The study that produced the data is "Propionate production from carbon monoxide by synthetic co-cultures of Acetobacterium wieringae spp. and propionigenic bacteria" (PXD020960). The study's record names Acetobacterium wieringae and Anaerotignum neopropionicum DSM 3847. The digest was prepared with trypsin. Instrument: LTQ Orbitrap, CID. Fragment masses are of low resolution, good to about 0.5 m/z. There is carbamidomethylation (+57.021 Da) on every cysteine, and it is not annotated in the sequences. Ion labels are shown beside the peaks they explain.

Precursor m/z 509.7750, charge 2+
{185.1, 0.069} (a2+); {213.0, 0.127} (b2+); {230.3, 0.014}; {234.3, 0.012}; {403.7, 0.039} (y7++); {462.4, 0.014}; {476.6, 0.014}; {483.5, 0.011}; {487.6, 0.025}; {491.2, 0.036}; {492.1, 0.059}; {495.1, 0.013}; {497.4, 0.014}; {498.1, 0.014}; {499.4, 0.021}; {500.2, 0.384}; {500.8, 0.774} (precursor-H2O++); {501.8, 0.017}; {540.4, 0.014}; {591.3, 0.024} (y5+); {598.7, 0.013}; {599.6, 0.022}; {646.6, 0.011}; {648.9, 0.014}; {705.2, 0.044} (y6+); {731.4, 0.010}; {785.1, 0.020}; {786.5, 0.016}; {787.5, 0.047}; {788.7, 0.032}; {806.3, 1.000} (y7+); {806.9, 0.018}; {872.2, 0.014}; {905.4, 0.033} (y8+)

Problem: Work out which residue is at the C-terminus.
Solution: Lysine, i.e. K.

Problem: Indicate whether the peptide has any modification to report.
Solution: No modifications to list.

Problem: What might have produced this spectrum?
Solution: IVTNEDISK [99%]

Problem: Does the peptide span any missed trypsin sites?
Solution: No, none.

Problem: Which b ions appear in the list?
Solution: b2.